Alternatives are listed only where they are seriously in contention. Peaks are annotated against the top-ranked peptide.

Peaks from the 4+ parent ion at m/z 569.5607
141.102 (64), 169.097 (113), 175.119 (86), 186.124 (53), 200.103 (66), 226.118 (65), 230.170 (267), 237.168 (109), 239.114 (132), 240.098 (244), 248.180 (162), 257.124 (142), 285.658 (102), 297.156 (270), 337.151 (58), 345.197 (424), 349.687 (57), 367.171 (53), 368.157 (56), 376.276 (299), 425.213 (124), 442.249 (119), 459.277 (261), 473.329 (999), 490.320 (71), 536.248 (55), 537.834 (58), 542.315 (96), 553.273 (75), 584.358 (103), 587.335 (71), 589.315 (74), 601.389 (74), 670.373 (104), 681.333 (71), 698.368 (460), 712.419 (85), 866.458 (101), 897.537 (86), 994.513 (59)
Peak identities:
- 376.276: y1
- 473.329: y2
- 237.168: y2(2+)
- 601.389: y3
- 897.537: y6
- 345.197: b1
- 442.249: b2
- 698.368: b4
- 866.458: b6
- 994.513: b7
- 584.358: y3-NH3
- 712.419: y4-NH3
- 542.315: a3
- 670.373: a4
- 141.102: internal PA-CO
- 169.097: internal PA
- 200.103: internal AQ
- 226.118: internal PQ
- 257.124: internal QQ
- 297.156: internal QPA
- 425.213: internal QQPA
- 553.273: internal PAQQQ
- 681.333: internal PAQQQQ
- 230.170: intact tag
Best candidate: [TMT6plex]-DPQQPAQQQQPAQQPK[TMT6plex]
Assignment confidence: 99%
Calculated monoisotopic mass: 2274.2122 Da
Error: +0.6 ppm
Explained intensity: 73%
Bond coverage: 9 of 15
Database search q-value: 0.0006
Protein: Cyclin-K (CCNK, O75909)
Position in protein: 306-321
Measured neutral mass: 2274.214 Da
Order taken from the database: P5-A6, P11-Q13

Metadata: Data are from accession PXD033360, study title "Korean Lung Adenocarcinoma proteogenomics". Sample organism: Homo sapiens. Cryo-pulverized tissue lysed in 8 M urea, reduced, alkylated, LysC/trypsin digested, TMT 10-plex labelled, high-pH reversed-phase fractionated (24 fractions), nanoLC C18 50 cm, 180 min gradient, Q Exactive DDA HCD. Sample details: material: lung tissue; clinical group: never-smoker lung adenocarcinoma without EGFR or ALK alteration; extract: tryptic peptides, high-pH reversed-phase fraction, global proteome; fraction: 24. Proteins were digested with trypsin. Instrument: Q Exactive (fragmentation by HCD).